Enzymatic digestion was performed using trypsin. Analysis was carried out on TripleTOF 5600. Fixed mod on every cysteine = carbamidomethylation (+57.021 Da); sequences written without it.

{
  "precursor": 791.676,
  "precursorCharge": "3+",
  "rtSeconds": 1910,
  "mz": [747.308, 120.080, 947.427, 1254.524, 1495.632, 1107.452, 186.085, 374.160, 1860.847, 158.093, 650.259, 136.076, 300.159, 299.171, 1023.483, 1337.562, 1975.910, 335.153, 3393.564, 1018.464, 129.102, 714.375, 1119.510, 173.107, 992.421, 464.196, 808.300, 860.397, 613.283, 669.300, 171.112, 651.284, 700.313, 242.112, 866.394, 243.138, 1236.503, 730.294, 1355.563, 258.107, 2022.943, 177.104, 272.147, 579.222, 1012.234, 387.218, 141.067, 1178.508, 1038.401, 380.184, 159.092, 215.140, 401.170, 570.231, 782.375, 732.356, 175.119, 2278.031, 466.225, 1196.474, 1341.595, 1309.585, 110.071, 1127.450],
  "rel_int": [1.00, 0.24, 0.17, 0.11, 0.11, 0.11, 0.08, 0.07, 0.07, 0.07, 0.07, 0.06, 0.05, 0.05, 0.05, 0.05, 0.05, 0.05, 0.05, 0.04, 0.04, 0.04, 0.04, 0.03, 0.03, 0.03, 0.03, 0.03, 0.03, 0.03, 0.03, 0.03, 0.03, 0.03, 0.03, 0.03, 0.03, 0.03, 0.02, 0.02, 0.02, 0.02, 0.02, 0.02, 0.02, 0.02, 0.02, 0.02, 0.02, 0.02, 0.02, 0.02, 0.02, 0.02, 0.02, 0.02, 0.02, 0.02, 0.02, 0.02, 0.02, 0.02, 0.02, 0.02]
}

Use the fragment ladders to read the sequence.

A precursor at m/z 791.676 with charge 3+ means a neutral mass of 2372.006 Da.

y series | from C-terminus | start H2O + H+ (19.018):
y1 175.119: +156.101 = R
y2 335.153: +160.034 = C(+57.02)
y3 464.196: +129.043 = E
y4 579.222: +115.026 = D
y5 650.259: +71.037 = A
y6 747.308: +97.049 = P
y7 860.397: +113.089 = L/I
y8 947.427: +87.030 = S
y9 1018.464: +71.037 = A
y10 1119.510: +101.046 = T
Beyond the last y ion, up to the whole peptide (MH+): 1253.50 = a gap, not read here

Beginning at a proton (1.007), read the b ions from the N-terminus:
b2 171.112: +170.105 = a gap, perhaps A + V, or G + L/I
b3 300.159: +129.047 = E
b(n) 613.283: +313.124 = a gap, not read here
b(n) 700.313: +87.030 = S
b(n) 992.421: +292.108 = a gap, perhaps E + Y
b(n) 1107.452: +115.031 = D
b(n) 1254.524: +147.072 = F
b(n) 1355.563: +101.039 = T

Partial sequence: [170.105 Da]E[313.124 Da]S[292.108 Da]DFTASLPADECR. Any L could be I.

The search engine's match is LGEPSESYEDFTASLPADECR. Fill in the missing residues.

170.105 Da is LG, whose residues add up to 170.106.
313.124 Da is PSE, whose residues add up to 313.127.
292.108 Da is YE, whose residues add up to 292.106.
Total: 2372.011 Da calculated, 2372.006 Da from the precursor.

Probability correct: 0.99
Fragment assignments: imm F at 120.080; imm Y at 136.076; y1-NH3+ at 158.093; b2+ at 171.112; y1+ at 175.119; b3+ at 300.159; y2+ at 335.153; y6++ at 374.160; internal PSES at 401.170; y3+ at 464.196; b5-H2O+ at 466.225; y4+ at 579.222; b6+ at 613.283; y5+ at 650.259; b7+ at 700.313; y6-NH3+ at 730.294; y6+ at 747.308; y7+ at 860.397; y8+ at 947.427; b9+ at 992.421; y9+ at 1018.464; b10+ at 1107.452; y10+ at 1119.510; b11-H2O+ at 1236.503; b11+ at 1254.524; b12-H2O+ at 1337.562; b12+ at 1355.563; b14-H2O+ at 1495.632